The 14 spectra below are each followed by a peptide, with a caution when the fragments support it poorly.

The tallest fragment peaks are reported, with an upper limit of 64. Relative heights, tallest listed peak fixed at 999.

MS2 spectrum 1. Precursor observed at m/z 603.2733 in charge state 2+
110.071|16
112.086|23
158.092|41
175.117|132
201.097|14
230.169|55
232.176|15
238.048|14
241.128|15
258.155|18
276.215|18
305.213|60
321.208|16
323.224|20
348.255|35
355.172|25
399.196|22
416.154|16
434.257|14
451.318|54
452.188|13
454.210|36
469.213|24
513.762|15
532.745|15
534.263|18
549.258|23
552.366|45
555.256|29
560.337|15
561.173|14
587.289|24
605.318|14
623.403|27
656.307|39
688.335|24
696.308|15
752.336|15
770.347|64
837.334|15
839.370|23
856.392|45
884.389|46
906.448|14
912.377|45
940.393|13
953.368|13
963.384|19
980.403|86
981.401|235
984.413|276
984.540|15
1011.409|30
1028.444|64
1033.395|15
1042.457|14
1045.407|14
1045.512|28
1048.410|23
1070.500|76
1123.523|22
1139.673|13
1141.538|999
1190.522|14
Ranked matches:
1) [+304.2071]-C[+45.9877]TTNNM[+15.9949]R (prob. 0.85)
Ion assignments: 175.117: y1; 752.336: y6; 454.210: b1; 555.256: b2; 656.307: b3; 770.347: b4; 884.389: b5; 158.092: y1-17; 258.155: y2-64; 587.289: y5-64; 688.335: y6-64; 856.392: a5; 112.086: imm. R-17; 305.213: tag ion

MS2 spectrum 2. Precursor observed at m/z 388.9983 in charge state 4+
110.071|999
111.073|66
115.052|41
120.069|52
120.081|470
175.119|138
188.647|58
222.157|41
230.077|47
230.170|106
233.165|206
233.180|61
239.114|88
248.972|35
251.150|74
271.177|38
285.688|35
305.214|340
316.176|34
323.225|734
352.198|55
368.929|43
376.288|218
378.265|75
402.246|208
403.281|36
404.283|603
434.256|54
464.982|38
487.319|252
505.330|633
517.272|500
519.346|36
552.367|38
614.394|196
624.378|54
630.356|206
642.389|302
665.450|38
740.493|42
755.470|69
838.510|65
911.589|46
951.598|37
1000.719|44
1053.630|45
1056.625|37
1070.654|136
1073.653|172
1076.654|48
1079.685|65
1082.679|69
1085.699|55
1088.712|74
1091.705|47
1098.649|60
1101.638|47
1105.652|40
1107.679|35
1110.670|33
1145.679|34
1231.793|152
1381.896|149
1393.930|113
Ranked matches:
1) (tmtpro)-VTHILAYK(tmtpro) (prob. 0.80)
Ion assignments: 911.589: y5; 404.283: b1; 505.330: b2; 642.389: b3; 755.470: b4; 487.319: b2-18; 624.378: b3-18; 376.288: a1; 352.198: int THI; 110.071: imm. H; 305.214: tag ion; 111.073: imm. H+i

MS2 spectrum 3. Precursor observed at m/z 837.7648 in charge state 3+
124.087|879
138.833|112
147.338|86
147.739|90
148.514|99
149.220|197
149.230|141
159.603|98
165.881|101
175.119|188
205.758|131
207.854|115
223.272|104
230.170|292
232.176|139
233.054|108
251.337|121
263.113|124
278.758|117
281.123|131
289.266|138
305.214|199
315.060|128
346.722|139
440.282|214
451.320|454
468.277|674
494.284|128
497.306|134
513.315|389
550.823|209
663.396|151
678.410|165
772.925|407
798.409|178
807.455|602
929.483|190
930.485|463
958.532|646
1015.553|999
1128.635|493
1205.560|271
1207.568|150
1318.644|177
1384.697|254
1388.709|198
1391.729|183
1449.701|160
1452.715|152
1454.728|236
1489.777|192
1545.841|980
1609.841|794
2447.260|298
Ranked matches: no reliable match

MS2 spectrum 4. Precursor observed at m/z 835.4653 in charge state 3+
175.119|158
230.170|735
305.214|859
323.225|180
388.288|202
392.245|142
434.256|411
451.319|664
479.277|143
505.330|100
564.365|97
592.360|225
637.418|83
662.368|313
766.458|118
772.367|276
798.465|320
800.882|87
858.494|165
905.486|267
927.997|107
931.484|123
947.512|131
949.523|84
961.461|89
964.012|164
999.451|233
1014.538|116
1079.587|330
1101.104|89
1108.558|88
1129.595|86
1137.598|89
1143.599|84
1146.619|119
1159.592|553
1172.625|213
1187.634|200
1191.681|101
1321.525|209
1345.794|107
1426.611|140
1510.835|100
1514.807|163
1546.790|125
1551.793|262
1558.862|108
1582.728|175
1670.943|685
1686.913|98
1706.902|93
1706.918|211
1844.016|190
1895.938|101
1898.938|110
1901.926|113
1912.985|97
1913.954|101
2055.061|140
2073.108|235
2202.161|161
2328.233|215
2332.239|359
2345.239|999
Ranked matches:
1) (tmtpro)-EVEERPDK(tmtpro)DFAEK(tmtpro) (prob. 0.75)
Ion assignments: 451.319: y1; 798.465: y4; 1345.794: y6; 434.256: b1; 662.368: b3; 947.512: b5; 1159.592: b7; 1706.918: b9; 505.330: a2; 305.214: tag ion

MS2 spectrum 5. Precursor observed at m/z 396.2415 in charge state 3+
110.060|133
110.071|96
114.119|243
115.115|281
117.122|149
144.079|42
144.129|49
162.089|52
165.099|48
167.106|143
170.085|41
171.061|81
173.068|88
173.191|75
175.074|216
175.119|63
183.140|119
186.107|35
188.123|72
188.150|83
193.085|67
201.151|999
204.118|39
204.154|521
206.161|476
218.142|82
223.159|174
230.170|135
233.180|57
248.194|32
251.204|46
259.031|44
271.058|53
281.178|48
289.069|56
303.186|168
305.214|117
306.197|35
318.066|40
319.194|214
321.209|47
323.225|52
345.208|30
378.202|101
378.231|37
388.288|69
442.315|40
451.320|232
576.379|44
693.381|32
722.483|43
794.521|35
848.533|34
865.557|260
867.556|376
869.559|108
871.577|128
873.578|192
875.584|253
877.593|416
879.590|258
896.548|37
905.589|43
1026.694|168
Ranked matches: no reliable match

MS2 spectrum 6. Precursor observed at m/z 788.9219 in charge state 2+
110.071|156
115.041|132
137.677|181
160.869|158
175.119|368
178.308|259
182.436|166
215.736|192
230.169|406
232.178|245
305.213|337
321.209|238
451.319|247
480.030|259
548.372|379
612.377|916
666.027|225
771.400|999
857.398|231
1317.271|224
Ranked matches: unassigned

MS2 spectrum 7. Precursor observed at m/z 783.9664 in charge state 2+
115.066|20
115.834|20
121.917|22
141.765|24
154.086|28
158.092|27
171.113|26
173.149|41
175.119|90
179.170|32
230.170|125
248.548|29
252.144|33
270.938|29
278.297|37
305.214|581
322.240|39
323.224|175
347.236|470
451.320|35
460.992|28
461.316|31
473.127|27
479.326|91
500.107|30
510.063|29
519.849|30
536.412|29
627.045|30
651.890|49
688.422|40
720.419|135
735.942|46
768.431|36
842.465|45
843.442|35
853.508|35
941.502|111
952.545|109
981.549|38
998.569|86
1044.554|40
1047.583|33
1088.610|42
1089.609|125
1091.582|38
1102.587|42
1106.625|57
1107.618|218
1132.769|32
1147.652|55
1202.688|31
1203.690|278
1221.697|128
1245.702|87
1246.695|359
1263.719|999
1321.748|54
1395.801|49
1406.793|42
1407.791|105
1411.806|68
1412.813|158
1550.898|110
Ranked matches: unassigned

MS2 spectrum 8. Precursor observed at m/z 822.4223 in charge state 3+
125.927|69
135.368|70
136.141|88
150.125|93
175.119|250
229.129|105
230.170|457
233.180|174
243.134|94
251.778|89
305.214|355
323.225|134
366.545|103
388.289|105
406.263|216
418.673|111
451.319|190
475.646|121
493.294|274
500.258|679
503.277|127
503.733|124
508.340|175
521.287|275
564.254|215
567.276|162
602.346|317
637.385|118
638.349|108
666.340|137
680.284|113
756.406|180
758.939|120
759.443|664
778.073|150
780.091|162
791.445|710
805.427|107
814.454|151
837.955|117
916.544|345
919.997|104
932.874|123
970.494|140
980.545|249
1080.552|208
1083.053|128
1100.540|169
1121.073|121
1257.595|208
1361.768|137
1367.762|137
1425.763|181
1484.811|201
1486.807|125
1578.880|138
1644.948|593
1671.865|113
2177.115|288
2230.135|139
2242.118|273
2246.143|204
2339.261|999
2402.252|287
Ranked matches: no confident match

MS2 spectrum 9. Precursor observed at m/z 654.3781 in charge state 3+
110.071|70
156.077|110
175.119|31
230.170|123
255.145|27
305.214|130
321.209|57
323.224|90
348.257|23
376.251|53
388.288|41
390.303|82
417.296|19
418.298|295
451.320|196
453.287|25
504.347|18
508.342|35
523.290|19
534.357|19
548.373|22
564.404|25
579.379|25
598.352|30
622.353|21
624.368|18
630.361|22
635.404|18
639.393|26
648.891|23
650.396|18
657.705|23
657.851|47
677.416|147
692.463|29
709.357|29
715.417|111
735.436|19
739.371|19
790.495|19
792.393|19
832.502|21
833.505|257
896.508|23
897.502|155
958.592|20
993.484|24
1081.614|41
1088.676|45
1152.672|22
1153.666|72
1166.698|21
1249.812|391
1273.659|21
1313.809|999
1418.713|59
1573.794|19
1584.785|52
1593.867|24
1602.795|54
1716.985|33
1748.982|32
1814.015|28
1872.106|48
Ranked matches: no peptide assigned

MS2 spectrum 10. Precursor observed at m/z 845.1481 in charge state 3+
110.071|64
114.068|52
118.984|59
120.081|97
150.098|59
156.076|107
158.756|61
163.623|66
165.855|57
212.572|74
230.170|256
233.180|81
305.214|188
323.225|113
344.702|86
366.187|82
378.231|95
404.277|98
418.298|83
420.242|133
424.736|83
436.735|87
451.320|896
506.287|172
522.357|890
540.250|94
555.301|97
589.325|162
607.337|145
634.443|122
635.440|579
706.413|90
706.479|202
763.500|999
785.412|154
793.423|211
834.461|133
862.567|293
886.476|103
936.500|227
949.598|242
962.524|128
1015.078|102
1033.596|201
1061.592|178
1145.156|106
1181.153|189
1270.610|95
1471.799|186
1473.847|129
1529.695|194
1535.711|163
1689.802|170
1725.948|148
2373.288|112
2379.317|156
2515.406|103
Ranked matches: not identified

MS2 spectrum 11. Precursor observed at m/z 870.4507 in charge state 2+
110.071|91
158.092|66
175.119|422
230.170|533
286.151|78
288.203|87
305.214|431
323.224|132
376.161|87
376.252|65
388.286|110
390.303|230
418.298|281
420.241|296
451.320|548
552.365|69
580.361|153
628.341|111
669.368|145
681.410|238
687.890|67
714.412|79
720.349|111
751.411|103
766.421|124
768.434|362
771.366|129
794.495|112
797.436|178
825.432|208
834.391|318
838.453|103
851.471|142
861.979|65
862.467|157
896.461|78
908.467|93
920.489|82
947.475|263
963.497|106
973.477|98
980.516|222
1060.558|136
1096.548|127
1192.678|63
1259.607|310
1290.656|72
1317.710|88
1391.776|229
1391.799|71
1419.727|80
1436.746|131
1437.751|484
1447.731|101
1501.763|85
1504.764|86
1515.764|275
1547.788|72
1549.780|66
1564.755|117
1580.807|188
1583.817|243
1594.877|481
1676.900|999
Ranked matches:
1) (tmtpro)-LYDEM(ox)PPSALQR (prob. 0.80)
Ion assignments: 175.119: y1; 768.434: y7; 418.298: b1; 825.432: b4; 158.092: y1-17; 286.151: y2-17; 751.411: y7-17; 851.471: y8-64; 980.516: y9-64; 908.467: b5-64; 1419.727: b10-18; 1547.788: b11-18; 390.303: a1; 797.436: a4; 838.453: prec-64^2; 305.214: tag ion

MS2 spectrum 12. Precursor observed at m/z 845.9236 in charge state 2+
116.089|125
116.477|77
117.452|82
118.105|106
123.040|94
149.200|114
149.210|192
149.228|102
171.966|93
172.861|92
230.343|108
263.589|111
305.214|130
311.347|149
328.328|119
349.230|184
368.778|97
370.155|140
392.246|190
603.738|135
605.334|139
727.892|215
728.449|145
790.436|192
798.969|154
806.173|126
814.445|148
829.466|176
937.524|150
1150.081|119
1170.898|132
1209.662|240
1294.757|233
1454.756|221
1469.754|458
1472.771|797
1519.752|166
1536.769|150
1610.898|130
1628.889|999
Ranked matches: unassigned

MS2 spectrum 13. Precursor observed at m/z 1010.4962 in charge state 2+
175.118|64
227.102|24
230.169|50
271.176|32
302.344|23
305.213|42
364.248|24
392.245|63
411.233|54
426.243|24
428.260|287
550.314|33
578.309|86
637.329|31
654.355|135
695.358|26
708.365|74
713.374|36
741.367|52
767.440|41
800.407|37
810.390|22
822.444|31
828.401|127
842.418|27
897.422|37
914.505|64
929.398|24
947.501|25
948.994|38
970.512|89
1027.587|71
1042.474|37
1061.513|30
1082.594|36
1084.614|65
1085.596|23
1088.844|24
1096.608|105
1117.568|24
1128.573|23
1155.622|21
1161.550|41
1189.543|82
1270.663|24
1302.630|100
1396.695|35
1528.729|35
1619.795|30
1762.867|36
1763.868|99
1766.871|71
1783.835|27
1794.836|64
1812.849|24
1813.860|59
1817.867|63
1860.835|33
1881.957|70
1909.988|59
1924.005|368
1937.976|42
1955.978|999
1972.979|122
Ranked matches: not identified

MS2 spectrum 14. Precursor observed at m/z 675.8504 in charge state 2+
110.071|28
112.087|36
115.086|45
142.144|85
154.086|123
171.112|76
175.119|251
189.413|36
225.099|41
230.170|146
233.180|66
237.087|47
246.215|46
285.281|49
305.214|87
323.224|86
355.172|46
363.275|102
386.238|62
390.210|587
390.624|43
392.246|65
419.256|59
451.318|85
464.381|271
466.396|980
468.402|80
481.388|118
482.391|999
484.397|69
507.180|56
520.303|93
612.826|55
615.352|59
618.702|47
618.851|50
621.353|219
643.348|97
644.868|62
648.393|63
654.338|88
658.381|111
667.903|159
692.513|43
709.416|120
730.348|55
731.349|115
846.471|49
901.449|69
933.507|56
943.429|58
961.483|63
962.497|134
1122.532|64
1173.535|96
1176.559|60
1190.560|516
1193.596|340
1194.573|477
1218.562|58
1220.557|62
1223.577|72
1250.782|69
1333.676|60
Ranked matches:
1) (tmtpro)-SQTPQDTNR (prob. 0.65)
Ion assignments: 175.119: y1; 390.210: y3; 730.348: y6; 392.246: b1; 520.303: b2; 621.353: b3; 846.471: b5; 961.483: b6; 112.087: imm. R-17; 305.214: tag ion

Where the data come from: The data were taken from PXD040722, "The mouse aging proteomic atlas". Species sampled: Mus musculus. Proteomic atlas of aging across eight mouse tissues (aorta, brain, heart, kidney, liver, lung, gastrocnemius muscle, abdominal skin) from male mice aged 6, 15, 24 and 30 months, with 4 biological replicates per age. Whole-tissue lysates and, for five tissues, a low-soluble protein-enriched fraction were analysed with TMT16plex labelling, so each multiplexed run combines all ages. Digestion was done with trypsin. Instrument used: Orbitrap Fusion Lumos.